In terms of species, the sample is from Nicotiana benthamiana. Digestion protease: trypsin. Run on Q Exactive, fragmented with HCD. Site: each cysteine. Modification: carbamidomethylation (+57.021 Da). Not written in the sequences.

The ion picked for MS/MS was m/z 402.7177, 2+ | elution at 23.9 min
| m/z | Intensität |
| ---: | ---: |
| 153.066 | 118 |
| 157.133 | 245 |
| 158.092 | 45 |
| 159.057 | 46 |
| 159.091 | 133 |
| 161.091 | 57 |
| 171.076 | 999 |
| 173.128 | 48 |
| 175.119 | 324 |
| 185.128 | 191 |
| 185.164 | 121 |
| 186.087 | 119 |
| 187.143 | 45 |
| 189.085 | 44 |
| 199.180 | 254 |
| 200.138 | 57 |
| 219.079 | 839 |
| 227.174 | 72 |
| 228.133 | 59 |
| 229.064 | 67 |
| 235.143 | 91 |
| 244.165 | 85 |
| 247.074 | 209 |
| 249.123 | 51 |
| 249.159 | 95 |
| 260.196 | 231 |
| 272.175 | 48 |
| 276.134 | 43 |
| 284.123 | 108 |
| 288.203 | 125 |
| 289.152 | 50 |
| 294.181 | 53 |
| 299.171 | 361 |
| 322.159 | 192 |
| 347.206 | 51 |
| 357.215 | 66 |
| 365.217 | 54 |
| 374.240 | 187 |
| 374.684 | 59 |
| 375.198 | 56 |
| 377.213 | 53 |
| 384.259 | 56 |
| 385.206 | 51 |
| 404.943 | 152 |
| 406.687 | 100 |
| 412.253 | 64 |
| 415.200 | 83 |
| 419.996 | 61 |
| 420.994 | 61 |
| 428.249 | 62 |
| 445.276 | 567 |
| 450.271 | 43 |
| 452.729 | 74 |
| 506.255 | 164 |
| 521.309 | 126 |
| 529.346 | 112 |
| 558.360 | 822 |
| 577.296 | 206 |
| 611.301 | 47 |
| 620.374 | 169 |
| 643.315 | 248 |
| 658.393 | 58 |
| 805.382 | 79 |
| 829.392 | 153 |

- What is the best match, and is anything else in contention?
  #1 DMLANLK, 0.98

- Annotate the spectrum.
  y2 (260.196), y3 (374.240), y4 (445.276), y5 (558.360), b2 (247.074), y3-NH3 (357.215), y4-NH3 (428.249), b2-H2O (229.064), a2 (219.079), int LAN (299.171), int LANL (412.253)

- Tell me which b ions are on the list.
  b2.

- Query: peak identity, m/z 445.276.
  Identity of m/z 445.276: y4 - the last 4 residues (ANLK), charge 1+.